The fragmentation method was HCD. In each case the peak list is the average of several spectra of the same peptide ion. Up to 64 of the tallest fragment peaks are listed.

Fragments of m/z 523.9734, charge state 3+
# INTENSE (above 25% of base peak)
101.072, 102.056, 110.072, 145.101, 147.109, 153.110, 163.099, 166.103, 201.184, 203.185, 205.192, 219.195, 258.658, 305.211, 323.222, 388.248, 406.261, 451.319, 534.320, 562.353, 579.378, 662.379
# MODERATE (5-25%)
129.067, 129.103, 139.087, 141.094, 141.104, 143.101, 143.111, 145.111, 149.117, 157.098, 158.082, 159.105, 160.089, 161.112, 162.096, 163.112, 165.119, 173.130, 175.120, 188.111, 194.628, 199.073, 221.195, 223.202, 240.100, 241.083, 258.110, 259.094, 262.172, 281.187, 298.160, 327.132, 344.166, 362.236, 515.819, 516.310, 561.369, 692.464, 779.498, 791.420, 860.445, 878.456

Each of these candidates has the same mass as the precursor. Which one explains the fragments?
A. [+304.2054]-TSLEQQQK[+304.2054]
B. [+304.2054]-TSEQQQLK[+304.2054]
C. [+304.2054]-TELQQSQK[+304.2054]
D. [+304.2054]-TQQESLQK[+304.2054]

Candidate D: [+304.2054]-TQQESLQK[+304.2054]. Matched ions (b and y): 3 for A, 4 for B, 3 for C and 9 for D.

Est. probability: 99%
Annotated peaks: y(1) +K[+304.2054] 451.319; y(2) +Q 579.378; y(3) +L 692.464; y(4) +S 779.498; b(1) +[+304.2054]-T 406.261; b(2) +Q 534.320; b(3) +Q 662.379; b(4) +E 791.420; b(5) +S 878.456; y(2)-H2O 561.369; y(2)-NH3 562.353; b(2)-H2O 516.310; b(5)-H2O 860.445; Imm-Q 101.072; Imm-E 102.056; whole tag 305.211